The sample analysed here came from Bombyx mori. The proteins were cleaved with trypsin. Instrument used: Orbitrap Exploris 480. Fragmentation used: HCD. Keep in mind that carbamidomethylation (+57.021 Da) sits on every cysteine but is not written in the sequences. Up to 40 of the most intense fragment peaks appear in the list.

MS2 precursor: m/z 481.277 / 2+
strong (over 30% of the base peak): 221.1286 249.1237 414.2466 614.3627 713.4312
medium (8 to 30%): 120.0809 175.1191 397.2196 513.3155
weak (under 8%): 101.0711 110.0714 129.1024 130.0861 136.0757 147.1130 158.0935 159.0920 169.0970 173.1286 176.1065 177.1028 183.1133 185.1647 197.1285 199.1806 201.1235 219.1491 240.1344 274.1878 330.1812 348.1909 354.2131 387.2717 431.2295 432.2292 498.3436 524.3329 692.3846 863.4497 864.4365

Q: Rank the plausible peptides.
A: TFVTVPAAR
Match confidence: 0.99
Runners-up: none

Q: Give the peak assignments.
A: y1+ 175.1191; y4+ 414.2466; y5+ 513.3155; y6+ 614.3627; y7+ 713.4312; b2+ 249.1237; b3+ 348.1909; y1-NH3+ 158.0935; y4-NH3+ 397.2196; b3-H2O+ 330.1812; b4-H2O+ 431.2295; a2+ 221.1286; internal PA 169.0970; internal VT-CO 173.1286; internal VT-H2O 183.1133; internal VP 197.1285; internal VT 201.1235; internal PAA 240.1344; Imm-F 120.0809

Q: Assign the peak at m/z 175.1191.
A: m/z: 175.1191 | Ion: y1+ | Description: the last residue (R), charge 1+